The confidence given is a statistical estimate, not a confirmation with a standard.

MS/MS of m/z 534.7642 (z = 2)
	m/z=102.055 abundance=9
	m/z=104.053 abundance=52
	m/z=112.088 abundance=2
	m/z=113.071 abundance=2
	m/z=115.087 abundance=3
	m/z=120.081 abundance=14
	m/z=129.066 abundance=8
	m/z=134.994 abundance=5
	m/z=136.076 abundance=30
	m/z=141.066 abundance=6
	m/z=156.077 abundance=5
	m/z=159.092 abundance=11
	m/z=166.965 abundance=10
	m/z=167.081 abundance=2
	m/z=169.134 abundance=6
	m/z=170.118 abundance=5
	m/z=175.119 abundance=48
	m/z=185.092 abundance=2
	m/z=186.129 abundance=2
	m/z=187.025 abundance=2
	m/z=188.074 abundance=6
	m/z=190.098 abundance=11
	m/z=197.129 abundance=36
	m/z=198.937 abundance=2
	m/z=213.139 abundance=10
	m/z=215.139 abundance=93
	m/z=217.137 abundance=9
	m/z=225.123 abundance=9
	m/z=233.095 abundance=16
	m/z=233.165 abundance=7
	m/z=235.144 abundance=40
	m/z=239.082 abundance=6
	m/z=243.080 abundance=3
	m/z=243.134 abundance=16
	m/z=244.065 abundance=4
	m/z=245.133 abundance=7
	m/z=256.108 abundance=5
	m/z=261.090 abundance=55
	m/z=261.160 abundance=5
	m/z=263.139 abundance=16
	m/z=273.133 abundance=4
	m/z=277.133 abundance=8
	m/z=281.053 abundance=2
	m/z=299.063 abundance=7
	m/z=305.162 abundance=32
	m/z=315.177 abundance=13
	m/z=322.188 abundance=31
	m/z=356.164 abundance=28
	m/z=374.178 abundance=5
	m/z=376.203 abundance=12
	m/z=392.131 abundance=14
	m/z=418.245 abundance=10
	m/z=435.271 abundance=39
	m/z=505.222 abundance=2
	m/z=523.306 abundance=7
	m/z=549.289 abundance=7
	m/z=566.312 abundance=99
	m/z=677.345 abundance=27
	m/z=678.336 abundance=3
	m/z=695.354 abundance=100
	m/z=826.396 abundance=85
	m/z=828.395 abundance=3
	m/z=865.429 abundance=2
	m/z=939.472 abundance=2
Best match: ELMEMLFR
Chance of being right: 0.99
Could also be: none in contention
Chemical formula: C47H77N11O13S2; Monoisotopic mass: 1067.5144 Da; Error: -0.5 ppm; Matched intensity: 73%; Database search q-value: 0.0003; Observed mass: 1067.514 Da; Order taken from the database: none
Peaks accounted for: 175.119 is y1 +R, 322.188 is y2 +F, 435.271 is y3 +L, 566.312 is y4 +M, 695.354 is y5 +E, 826.396 is y6 +M, 939.472 is y7 +L, 243.134 is b2 +EL, 374.178 is b3 +M, 305.162 is y2-NH3, 418.245 is y3-NH3, 549.289 is y4-NH3, 677.345 is y5-H2O, 225.123 is b2-H2O, 356.164 is b3-H2O, 102.055 is a1, 215.139 is a2, 217.137 is internal LM-CO, 233.095 is internal ME-CO, 233.165 is internal LF-CO, 243.080 is internal ME-H2O, 245.133 is internal LM, 261.090 is internal ME, 261.160 is internal LF, 392.131 is internal MEM, 104.053 is M immonium, 112.088 is R-NH3 immonium, 120.081 is F immonium

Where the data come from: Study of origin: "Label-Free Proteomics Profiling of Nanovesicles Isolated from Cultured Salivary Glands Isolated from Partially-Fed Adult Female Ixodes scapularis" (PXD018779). The sample derives from Ixodes scapularis. Experimental condition: material: salivary gland extracellular vesicles; time: partially fed adult female, 24 hours ex vivo culture; medium: L15C300 vesicle-free medium; extract: sucrose gradient vesicle fraction. Proteins were subjected to digestion with trypsin. Spectra from Q Exactive HF.